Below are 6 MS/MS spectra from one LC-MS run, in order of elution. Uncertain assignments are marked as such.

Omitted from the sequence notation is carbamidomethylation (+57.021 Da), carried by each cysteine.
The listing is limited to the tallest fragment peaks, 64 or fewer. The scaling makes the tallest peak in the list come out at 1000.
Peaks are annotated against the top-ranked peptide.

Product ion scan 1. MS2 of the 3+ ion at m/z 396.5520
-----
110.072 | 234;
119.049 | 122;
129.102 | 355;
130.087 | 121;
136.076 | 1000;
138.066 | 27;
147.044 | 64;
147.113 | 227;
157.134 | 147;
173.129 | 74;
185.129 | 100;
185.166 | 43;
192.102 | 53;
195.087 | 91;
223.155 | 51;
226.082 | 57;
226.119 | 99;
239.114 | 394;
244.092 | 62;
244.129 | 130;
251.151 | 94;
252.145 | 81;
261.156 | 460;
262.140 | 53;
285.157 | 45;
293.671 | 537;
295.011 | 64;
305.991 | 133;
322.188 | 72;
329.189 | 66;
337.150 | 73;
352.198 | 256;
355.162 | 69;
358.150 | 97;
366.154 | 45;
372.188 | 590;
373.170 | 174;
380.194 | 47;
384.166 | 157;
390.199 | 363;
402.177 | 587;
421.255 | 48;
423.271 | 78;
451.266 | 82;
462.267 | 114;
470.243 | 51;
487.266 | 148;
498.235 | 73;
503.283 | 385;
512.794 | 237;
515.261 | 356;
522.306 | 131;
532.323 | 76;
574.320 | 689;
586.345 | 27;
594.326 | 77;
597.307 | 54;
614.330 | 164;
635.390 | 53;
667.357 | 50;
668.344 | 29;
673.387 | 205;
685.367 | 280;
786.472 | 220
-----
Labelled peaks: y1 +K 147.113; y2 +N 261.156; y3 +Q(+0.98) 390.199; y4 +I 503.283; y4++ 252.145; y5 +A 574.320; y6 +V 673.387; y7 +L 786.472; y8++ +H 462.267; y9++ +T 512.794; b3 +YTH 402.177; b4 +L 515.261; b5 +V 614.330; b6 +A 685.367; y1-H2O 129.102; y1-NH3 130.087; y2-NH3 244.129; y3-H2O 372.188; y3-NH3 373.170; b3-H2O 384.166; b6-H2O 667.357; a4 487.266; precursor++ 594.326; int. AI-CO 157.134; int. AI 185.129; int. HL-CO 223.155; int. TH 239.114; int. Q(+0.98)N 244.092; int. HL 251.151; int. THL 352.198; int. HLVA 421.255; int. THLV 451.266; imm. H 110.072; imm. Y 136.076
Sequence: YTHLVAIQ(+0.98)NK - 65%; or YTHLVAIQN(+0.98)K - 35%
Positional isomers that this scan does not fully resolve.

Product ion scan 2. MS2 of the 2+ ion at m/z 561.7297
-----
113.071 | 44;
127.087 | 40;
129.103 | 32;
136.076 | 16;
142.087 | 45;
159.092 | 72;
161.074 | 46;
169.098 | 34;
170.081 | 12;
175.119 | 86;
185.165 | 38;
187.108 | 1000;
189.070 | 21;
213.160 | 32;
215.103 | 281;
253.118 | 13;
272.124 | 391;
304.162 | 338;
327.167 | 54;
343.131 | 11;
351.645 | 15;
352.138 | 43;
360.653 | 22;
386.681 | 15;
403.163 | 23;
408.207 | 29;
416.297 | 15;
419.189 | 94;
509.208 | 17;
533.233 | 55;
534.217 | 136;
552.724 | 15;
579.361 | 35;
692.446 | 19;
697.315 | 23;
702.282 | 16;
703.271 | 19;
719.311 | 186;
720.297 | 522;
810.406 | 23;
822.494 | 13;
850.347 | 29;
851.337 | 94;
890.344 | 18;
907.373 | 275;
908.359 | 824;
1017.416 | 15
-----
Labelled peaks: y1 +R 175.119; y2 +E 304.162; y3 +D 419.189; y4 +N(+0.98) 534.217; y5 +W 720.297; y5++ 360.653; y6 +M 851.337; y7 +G 908.359; b2 +DV 215.103; b3 +G 272.124; b4 +M 403.163; y5-H2O 702.282; y5-NH3 703.271; y5-H2O++ 351.645; y5-NH3++ 352.138; y7-H2O 890.344; a2 187.108; precursor-H2O++ 552.724; int. GM-CO 161.074; int. GM 189.070; imm. W 159.092
Sequence: DVGMWN(+0.98)DER - 99%

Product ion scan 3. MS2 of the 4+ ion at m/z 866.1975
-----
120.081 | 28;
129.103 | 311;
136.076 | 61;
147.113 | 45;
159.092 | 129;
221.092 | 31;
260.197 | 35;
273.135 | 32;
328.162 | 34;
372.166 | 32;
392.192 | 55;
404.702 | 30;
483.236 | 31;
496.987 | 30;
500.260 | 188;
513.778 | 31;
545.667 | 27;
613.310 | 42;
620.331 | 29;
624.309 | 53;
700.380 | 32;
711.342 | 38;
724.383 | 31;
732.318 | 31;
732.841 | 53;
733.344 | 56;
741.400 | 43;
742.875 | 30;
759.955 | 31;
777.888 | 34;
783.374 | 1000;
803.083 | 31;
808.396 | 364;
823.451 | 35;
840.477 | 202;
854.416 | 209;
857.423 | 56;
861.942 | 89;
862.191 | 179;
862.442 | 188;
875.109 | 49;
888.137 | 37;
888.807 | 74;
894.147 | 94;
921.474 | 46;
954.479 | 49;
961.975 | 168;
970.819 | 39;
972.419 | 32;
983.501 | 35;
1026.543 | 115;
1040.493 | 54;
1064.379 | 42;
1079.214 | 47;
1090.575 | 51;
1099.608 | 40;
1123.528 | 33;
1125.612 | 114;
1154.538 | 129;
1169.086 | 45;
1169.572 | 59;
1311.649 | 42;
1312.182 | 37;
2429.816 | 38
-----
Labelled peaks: y4 500.260; y7 +PGE 783.374; y7++ 392.192; y8 +A 854.416; y9 +W 1040.493; y10 +N 1154.538; y17++ 961.975; y21++ 1169.086; y23++ +WV 1311.649; b6 741.400; b7 +V 840.477; b8 +W 1026.543; b8++ 513.778; b9 +V 1125.612; b19++ 1090.575; y4-NH3 483.236; y13-H2O++ 732.841; y13-NH3++ 733.344; b6-NH3 724.383; b7-NH3 823.451; precursor-NH3++++ 861.942; int. VNN 328.162; int. NWA 372.166; imm. W 159.092; precursor-NH3++++ iso1 862.191; precursor-NH3++++ iso2 862.442
Sequence: KVNNVWVWVGTQKPLTEEAKNWAPGEPNNR - 90%

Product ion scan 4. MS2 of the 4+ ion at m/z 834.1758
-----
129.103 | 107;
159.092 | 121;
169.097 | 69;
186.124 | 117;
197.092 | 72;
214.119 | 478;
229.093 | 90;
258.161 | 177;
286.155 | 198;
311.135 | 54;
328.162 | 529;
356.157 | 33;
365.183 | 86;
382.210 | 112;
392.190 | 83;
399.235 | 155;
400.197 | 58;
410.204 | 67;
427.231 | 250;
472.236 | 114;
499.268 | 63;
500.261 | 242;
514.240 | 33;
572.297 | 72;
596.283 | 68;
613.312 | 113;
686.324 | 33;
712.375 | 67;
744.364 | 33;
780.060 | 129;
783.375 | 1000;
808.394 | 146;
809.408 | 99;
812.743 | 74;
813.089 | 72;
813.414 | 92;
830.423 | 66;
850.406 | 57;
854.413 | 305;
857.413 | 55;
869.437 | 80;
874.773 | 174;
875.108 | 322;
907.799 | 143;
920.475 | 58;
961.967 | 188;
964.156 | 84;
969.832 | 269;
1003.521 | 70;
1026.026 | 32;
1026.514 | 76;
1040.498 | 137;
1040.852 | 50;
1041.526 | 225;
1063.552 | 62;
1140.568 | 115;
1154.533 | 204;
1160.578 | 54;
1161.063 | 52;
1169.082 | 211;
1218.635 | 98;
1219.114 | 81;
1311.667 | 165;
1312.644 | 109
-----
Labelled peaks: y4 500.261; y6 +GE 686.324; y7 +P 783.375; y7++ 392.190; y8 +A 854.413; y9 +W 1040.498; y10 +N 1154.533; y17++ 961.967; y18++ +K 1026.026; y20++ +TQ 1140.568; y21++ +G 1169.082; y22++ +V 1218.635; y22+++ 812.743; y23++ +W 1311.667; y23+++ 874.773; y24+++ +V 907.799; y25+++ +W 969.832; y27+++ +NV 1040.852; y28++++ +N 809.408; b2 +VN 214.119; b3 +N 328.162; b4 +V 427.231; b5 +W 613.312; b6 +V 712.375; b18++ 1026.514; y21-NH3++ 1160.578; b2-NH3 197.092; b3-NH3 311.135; b4-NH3 410.204; b5-NH3 596.283; a2 186.124; a4 399.235; int. AP 169.097; int. NN 229.093; int. VW-CO 258.161; int. VW 286.155; int. NVW 400.197; int. WVW 472.236; int. NVWV 499.268; int. NNVW 514.240; imm. W 159.092; y23+++ iso1 875.108
Sequence: VNNVWVWVGTQKPLTEEAKNWAPGEPNNR - 99%

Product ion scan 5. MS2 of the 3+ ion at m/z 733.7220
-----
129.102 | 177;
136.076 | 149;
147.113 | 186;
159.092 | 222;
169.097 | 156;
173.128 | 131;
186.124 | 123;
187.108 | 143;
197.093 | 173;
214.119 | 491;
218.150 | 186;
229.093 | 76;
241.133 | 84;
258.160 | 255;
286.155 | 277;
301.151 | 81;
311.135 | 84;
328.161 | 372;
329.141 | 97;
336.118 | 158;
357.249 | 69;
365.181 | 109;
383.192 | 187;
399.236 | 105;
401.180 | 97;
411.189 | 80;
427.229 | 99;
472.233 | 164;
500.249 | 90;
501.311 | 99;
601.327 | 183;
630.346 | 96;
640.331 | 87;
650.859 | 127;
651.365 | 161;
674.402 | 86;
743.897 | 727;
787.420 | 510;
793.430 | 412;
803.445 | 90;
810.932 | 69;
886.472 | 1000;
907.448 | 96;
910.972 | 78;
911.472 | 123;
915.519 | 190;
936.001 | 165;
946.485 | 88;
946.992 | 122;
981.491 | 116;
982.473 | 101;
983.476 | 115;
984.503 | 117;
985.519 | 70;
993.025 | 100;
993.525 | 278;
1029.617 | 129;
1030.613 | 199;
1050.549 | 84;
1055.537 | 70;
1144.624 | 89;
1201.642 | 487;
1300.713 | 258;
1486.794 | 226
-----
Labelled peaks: y1 +K 147.113; y2 +A 218.150; y7 787.420; y8 +K 915.519; y10 +TQ 1144.624; y11 +G 1201.642; y11++ 601.327; y12 +V 1300.713; y12++ 650.859; y13 +W 1486.794; y13++ 743.897; y14++ +V 793.430; y15++ +W 886.472; y16++ +V 936.001; y17++ +N 993.025; b2 +VN 214.119; b3 +N 328.161; b4 +V 427.229; y1-H2O 129.102; b2-NH3 197.093; b3-NH3 311.135; a2 186.124; a4 399.236; int. NN 229.093; int. VW-CO 258.160; int. VW 286.155; int. WVW 472.233; imm. W 159.092; y12++ iso1 651.365; y17++ iso1 993.525
Sequence: VNNVWVWVGTQKPLTEEAK as its M+1 isotope - 75%; or VNN(+0.98)VWVWVGTQKPLTEEAK - 15%
The 1 Da shift has two readings: isotope or deamidation.

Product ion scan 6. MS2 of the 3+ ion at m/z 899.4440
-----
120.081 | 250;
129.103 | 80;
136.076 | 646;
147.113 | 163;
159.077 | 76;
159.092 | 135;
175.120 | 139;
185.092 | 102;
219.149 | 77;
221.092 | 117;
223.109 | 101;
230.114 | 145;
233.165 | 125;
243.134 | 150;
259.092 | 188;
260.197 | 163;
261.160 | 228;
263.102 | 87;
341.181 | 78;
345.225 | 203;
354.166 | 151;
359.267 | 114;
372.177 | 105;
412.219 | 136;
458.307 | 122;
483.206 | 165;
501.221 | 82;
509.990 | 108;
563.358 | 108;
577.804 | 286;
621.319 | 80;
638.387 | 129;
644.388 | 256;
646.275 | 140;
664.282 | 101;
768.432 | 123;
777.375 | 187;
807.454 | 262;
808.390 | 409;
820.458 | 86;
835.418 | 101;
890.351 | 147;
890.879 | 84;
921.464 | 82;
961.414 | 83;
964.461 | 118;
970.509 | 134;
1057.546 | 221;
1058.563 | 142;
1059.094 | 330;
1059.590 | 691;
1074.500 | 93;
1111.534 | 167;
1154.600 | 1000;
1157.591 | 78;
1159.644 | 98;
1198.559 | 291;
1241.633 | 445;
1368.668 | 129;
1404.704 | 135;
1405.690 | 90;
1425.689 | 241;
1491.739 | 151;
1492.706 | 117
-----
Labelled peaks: y1 +R 175.120; y3 +GI 345.225; y4 +I 458.307; y5 +W 644.388; y6 +Y 807.454; y7 +Y 970.509; y8 +S 1057.546; y9 +P 1154.600; y9++ 577.804; y10 +S 1241.633; y10++ 621.319; y11 +Y 1404.704; y12 +S 1491.739; b2 +EE 259.092; b3 +I 372.177; b4 +E 501.221; b5 +Y 664.282; b6 +L 777.375; b3-H2O 354.166; b4-H2O 483.206; b5-H2O 646.275; b8-H2O 961.414; b9-H2O 1074.500; int. SP 185.092; int. EI 243.134; imm. Y 136.076; imm. W 159.092
Sequence: EEIEYLN(+0.98)SILSYSPSYYWIGIR - 98%

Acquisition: Taxonomy: Homo sapiens. Protein digestion was performed with trypsin. MS2 fragmentation method: HCD.